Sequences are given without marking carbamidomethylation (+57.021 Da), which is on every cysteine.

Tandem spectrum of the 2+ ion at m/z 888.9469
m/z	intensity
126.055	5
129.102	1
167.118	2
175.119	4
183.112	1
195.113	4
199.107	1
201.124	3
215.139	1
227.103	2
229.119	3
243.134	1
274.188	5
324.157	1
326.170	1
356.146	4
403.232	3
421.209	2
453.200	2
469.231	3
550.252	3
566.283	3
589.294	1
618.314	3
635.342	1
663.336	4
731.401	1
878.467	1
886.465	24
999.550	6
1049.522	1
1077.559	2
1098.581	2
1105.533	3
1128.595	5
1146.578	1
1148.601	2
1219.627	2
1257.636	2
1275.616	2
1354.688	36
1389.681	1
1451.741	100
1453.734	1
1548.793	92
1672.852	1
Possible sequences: {"EVPPPEELPTVADEVR": 0.90}
Mods: none
Share of listed intensity explained: 91%
Cleavages seen: 11 of 15
Taxon: Streptomyces rimosus
Precursor neutral mass: 1775.879 Da
Fragment annotation: 167.118 = internal PP-28; 175.119 = y1; 195.113 = internal PP; 199.107 = internal PT; 201.124 = a2; 215.139 = internal EL-28; 227.103 = internal PE; 229.119 = b2; 243.134 = internal EL; 274.188 = y2; 324.157 = internal PPE; 326.170 = b3; 356.146 = internal PEE; 403.232 = y3; 421.209 = internal PPPE; 453.200 = internal PPEE; 469.231 = internal PEEL; 550.252 = internal PPPEE; 566.283 = internal PPEEL; 589.294 = y5; 663.336 = internal PPPEEL; 886.465 = y8; 999.550 = y9; 1128.595 = y10; 1257.636 = y11; 1354.688 = y12; 1451.741 = y13; 1548.793 = y14

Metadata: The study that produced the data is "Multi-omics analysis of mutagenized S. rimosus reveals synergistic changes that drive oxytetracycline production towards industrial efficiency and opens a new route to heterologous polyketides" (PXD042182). Sampled organism(s): Streptomyces rimosus subsp. rimosus. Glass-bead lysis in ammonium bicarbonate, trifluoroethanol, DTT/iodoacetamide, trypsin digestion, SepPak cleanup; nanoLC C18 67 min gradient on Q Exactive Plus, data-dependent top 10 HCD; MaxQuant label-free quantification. Sample conditions: material: cells. Digested with trypsin. Note that fragments of known charge are reported as if singly charged.